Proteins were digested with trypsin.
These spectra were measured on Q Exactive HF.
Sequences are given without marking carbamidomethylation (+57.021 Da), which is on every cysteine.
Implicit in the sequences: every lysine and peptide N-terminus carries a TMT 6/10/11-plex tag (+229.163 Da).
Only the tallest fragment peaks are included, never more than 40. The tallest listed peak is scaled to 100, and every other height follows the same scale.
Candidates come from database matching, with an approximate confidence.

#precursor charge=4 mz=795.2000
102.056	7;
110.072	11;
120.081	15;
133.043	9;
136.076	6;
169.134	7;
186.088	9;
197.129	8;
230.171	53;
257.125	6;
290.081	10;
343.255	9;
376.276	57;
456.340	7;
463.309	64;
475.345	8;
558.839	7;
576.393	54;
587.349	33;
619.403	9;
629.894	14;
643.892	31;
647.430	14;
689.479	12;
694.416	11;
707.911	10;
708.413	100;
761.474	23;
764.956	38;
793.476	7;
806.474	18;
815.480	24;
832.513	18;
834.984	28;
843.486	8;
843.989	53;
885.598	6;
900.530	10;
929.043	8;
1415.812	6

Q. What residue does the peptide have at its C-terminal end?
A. K (lysine).

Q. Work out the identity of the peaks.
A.
376.276 y1
463.309 y2
576.393 y3
647.430 y4
761.474 y5
832.513 y6
343.255 b1
558.839 b6++
587.349 b7++
643.892 b8++
1415.812 b9
708.413 b9++
764.956 b10++
815.480 b11++
843.989 b12++
900.530 b13++
929.043 b14++
806.474 b11-H2O++
834.984 b12-H2O++
186.088 internal AN
257.125 internal ANA
290.081 internal CE
102.056 Imm-E
133.043 Imm-C(cam)
230.171 tag ion

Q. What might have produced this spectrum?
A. IKEEGTGIELTGIGSCEIANALSK
Est. probability: 99%
Close rivals: none in contention

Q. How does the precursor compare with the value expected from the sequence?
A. The calculated m/z equals 795.1966; accordingly, the error equals +4.3 ppm.

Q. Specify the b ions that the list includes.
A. b1, b6, b7, b8, b9, b10, b11, b12, b13 and b14.